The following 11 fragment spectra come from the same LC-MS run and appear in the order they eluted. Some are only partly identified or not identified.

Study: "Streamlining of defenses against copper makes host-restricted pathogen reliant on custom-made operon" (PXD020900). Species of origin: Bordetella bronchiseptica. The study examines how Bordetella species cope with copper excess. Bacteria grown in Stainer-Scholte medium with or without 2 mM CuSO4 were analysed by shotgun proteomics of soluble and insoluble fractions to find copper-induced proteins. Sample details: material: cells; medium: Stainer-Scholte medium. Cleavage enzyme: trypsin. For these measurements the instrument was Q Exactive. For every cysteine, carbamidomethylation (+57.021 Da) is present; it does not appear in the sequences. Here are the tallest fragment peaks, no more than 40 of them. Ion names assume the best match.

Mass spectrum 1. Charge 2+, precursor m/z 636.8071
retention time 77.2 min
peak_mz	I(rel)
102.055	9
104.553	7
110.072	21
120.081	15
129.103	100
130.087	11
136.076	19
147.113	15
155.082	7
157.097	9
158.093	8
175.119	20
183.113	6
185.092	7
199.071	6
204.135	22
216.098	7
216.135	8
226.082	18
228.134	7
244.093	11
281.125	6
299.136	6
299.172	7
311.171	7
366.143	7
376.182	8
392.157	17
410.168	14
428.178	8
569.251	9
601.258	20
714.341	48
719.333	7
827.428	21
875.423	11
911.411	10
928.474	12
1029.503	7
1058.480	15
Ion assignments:
129.103  y1-H2O
714.341  y8
204.135  y2
827.428  y9
601.258  y7
226.082  b2-H2O
147.113  y1
928.474  y10
130.087  y1-NH3
244.093  b2
102.055  a1
428.178  b4-H2O
376.182  y4
216.098  a2
Best match: ENTTIID[-18.0106]GAGDGK
Posterior probability: 0.80
Measured neutral mass: 1271.600 Da

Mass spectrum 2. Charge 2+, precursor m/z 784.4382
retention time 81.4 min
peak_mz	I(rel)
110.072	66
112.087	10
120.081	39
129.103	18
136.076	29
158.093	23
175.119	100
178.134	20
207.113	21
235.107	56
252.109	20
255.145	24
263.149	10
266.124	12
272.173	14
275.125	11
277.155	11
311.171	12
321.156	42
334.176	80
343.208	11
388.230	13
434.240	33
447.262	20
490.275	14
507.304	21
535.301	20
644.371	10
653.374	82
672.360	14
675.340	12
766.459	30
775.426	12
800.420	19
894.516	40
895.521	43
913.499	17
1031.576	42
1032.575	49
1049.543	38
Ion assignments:
175.119  y1
653.374  y6
110.072  immonium H
1032.575  y9 isotope
895.521  y8 isotope
1031.576  y9
894.516  y8
766.459  y7
255.145  y2-NH3
158.093  y1-NH3
507.304  a5
535.301  b5
252.109  int(NH)
800.420  b7
913.499  b8
672.360  b6
272.173  y2
266.124  int(HQ)
311.171  int(PVN)
275.125  int(HH)
343.208  y3
112.087  immonium R-NH3
Best match: LGINHHQIPVNAPR with an M+2 precursor
Posterior probability: 0.99
Formula: C69H112N24O18; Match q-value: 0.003; From protein: Catalase (katA, P0A324); Position in protein: 348-361; Measured neutral mass: 1566.862 Da (M+2 peak)

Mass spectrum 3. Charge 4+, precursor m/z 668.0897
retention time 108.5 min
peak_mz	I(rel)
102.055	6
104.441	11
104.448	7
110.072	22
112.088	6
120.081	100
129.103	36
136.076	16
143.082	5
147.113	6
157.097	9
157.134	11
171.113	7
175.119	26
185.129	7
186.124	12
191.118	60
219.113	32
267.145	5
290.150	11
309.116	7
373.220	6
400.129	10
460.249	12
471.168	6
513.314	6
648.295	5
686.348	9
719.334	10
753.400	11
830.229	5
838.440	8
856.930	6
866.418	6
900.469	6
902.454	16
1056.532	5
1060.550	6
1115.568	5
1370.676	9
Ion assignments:
120.081  immonium F
191.118  a2
129.103  int(GV-CO)
219.113  b2
175.119  y1
110.072  immonium H
460.249  y4
186.124  int(GK)
290.150  b3
753.400  y7
1370.676  y13
157.097  int(GV)
171.113  int(VA)
373.220  y3
112.088  immonium R-NH3
900.469  y8
1056.532  b12
143.082  int(AA)
1115.568  y10
Best match: AFAAGKPNGQGGVAAPSANTFGHVSPTR with an M+2 precursor
Posterior probability: 0.65
Lower-ranked matches: AFAAGKPN[+0.9840]GQGGVAAPSANTFGHVSPTR with an M+1 precursor (prob. 0.20)
From protein: Threonylcarbamoyl-AMP synthase (L490_1188, A0ABR4R838); Position in protein: 126-153; Measured neutral mass: 2668.330 Da (M+2 peak)

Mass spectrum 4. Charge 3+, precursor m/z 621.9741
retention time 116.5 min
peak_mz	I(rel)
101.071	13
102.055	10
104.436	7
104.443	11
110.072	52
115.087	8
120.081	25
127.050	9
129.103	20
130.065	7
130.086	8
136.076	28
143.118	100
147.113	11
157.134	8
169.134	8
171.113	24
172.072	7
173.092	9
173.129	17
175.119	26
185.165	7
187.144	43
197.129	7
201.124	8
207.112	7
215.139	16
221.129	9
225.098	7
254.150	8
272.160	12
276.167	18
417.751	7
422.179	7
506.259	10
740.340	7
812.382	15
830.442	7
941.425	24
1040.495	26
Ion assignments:
143.118  a2
110.072  immonium H
187.144  int(IT-CO)
136.076  immonium Y
175.119  y1
1040.495  y8
171.113  b2
941.425  y7
276.167  y2
215.139  int(IT)
812.382  y6
272.160  b3
102.055  immonium E
506.259  y4
254.150  b3-H2O
197.129  int(IT-H2O)
740.340  y12++
225.098  int(SH)
Best match: GITINTSHVEYE[+14.0157]TETR
Posterior probability: 0.85
Formula: C79H126N22O30; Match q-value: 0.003; From protein: Elongation factor Tu (tuf1, Q79G84); Position in protein: 60-75; Measured neutral mass: 1862.900 Da

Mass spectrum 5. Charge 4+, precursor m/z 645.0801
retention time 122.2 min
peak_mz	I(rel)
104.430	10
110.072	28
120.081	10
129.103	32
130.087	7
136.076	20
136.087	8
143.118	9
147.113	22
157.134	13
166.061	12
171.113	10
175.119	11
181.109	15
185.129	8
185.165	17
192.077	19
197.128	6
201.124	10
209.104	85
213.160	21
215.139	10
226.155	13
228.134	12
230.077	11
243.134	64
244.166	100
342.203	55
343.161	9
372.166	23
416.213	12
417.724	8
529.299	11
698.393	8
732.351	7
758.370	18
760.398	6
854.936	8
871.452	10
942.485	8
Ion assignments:
244.166  y2
209.104  b2
243.134  int(IE)
342.203  int(EIV)
129.103  y1-H2O
110.072  immonium H
372.166  b3
147.113  y1
213.160  int(IV)
136.076  immonium Y
758.370  y7
185.165  int(IV-CO)
181.109  a2
157.134  int(AI-CO)
226.155  y2-H2O
416.213  y4
228.134  int(IN)
529.299  y5
230.077  int(ND)
171.113  int(VA)
215.139  int(IE-CO)
871.452  y8
143.118  int(VA-CO)
343.161  int(IND)
942.485  y9
185.129  int(AI)
130.087  y1-NH3
Best match: AHYEN[+0.9840]GKKHDIEIVAINDLGDPK
Posterior probability: 0.80
Lower-ranked matches: AHYENGKKHDIEIVAINDLGDPK with an M+1 precursor (prob. 0.05)
From protein: Glyceraldehyde-3-phosphate dehydrogenase (gap, A0ABR4R983); Position in protein: 20-42; Measured neutral mass: 2576.291 Da

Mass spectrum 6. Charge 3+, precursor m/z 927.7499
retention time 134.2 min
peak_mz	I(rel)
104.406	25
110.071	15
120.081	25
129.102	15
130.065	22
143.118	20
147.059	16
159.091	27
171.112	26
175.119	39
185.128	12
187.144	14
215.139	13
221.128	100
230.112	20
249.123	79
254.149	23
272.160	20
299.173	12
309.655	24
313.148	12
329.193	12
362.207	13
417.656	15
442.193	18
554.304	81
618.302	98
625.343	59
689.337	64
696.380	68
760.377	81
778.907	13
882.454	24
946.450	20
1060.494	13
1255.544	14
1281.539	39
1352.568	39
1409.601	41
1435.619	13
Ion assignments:
221.128  a2
618.302  y5
554.304  y5-CH4SO
760.377  y7
249.123  b2
696.380  y7-CH4SO
689.337  y6
625.343  y6-CH4SO
1409.601  b12
1281.539  b10
175.119  y1
1352.568  b11
159.091  immonium W
120.081  immonium F
309.655  y5++
882.454  y8-CH4SO
946.450  y8
362.207  b3
1060.494  y9
329.193  y3-CH4SO
313.148  int(PTN)
Best match: TFICSE[+14.0157]REEDAGPTNNWAAPQAM[+15.9949]R
Posterior probability: 0.10
Lower-ranked matches: TFICSERE[+14.0157]EDAGPTNNWAAPQAM[+15.9949]R (prob. 0.10); TFICSEREE[+14.0157]DAGPTNNWAAPQAM[+15.9949]R (prob. 0.10); TFICSEREED[+14.0157]AGPTNNWAAPQAM[+15.9949]R (prob. 0.05)
Measured neutral mass: 2780.228 Da

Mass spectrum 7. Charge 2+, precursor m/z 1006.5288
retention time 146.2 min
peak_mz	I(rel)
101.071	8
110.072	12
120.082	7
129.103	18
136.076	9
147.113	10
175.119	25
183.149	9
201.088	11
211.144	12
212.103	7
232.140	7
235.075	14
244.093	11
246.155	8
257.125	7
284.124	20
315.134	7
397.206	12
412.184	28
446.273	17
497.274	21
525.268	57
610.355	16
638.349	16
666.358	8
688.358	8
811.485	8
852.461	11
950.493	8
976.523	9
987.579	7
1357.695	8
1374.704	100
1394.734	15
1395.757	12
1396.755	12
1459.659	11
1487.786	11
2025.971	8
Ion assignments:
1374.704  y12
525.268  b5
412.184  int(PADQ)
175.119  y1
497.274  a5
284.124  int(PAD)
446.273  y4
610.355  a6
638.349  b6
397.206  b4
211.144  b2
1487.786  y13
244.093  int(DQ)
976.523  y8
183.149  a2
246.155  y2
101.071  immonium Q
Best match: IPADQLPATECLKD[+14.0157]TVAR
Posterior probability: 0.25
Lower-ranked matches: IPADQLPATECLK[+14.0157]DTVAR (prob. 0.15)
Measured neutral mass: 2011.043 Da

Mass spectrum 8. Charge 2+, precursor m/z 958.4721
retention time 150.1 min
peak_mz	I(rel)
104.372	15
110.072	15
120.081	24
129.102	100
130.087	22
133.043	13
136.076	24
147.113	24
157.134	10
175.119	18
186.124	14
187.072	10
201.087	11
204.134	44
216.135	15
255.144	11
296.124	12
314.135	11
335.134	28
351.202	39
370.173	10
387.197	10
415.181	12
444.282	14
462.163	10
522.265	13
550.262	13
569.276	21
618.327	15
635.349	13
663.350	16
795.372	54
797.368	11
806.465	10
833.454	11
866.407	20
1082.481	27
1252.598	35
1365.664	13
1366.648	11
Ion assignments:
129.102  y1-H2O
795.372  y7
204.134  y2
351.202  y3
1252.598  y12
335.134  int(GNY)
1082.481  y10
120.081  immonium F
147.113  y1
136.076  immonium Y
130.087  y1-NH3
569.276  y5
866.407  y8
663.350  b6
216.135  b2
186.124  y2-H2O
550.262  b5
522.265  a5
1365.664  y13
635.349  a6
296.124  int(PES-H2O)
833.454  b8
255.144  b3-H2O
314.135  int(PES)
201.087  int(EA)
387.197  b4
370.173  b4-NH3
Best match: SKGNYIGISEAPESMFGK with an M+1 precursor
Posterior probability: 0.99
Formula: C84H131N21O28S; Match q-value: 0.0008; From protein: Tyrosine--tRNA ligase (tyrS, Q7WFD0); Position in protein: 242-259; Measured neutral mass: 1914.930 Da (M+1 peak)

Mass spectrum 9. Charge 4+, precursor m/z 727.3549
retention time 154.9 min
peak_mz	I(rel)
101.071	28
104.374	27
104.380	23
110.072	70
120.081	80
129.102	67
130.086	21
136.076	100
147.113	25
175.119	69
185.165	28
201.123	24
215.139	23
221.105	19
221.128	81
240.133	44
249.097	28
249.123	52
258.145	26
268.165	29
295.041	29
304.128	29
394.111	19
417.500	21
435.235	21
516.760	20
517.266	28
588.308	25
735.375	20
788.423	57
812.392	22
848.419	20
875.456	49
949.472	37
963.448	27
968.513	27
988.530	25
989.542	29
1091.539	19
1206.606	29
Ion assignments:
120.081  immonium F
110.072  immonium H
175.119  y1
788.423  y7
240.133  b3-H2O
517.266  b14+++
101.071  immonium Q
968.513  y9-CH4SO
258.145  b3
516.760  y9++
Best match: GSLVDPDKTRFDFAHDAPM[+15.9949]TAEQIAR with an M+2 precursor
Posterior probability: 0.60
Measured neutral mass: 2905.390 Da (M+2 peak)

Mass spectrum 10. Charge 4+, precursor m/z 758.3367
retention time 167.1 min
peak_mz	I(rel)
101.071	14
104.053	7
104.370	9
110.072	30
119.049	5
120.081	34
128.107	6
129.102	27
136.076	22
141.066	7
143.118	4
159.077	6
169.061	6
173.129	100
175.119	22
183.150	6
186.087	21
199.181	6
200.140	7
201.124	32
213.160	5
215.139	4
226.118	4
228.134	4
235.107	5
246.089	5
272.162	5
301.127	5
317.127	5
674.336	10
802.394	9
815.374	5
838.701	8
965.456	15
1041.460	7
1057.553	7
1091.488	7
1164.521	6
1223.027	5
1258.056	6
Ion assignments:
173.129  a2
120.081  immonium F
201.124  b2
110.072  immonium H
136.076  immonium Y
175.119  y1
186.087  int(AN)
965.456  y8
101.071  immonium Q
674.336  y6
802.394  y7
838.701  y21+++
104.053  immonium M
1041.460  y17++
1164.521  y19++
272.162  b3
246.089  int(NM)
317.127  int(ANM)
301.127  int(YH)
Best match: TVANMADFVCGANRE[+14.0157]DYHYQGANWAR
Posterior probability: 0.20
Lower-ranked matches: TVANMADFVCGANRED[+14.0157]YHYQGANWAR (prob. 0.15); TVANMADFVCGANR[+14.0157]EDYHYQGANWAR (prob. 0.05)
Measured neutral mass: 3029.318 Da

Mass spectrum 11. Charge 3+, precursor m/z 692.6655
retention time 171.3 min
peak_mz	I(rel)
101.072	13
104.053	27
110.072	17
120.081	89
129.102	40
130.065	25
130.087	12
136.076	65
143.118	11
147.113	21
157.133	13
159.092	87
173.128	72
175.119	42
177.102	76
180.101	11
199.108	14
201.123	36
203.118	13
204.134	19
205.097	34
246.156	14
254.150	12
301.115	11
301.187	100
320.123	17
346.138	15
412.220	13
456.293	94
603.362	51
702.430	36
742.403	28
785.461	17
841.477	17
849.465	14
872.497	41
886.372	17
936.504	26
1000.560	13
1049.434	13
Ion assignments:
301.187  y3
159.092  immonium W
136.076  immonium Y
129.102  y1-H2O
742.403  y7
104.053  immonium M
147.113  y1
204.134  y2
886.372  b9
841.477  y8
101.072  immonium Q
412.220  y4-NH3
1049.434  b10
130.087  y1-NH3
Best match: MGN[+0.9840]GKGNPEYWVAEIQPGK
Posterior probability: 0.70
Lower-ranked matches: MGNGKGN[+0.9840]PEYWVAEIQPGK (prob. 0.10)
Measured neutral mass: 2074.975 Da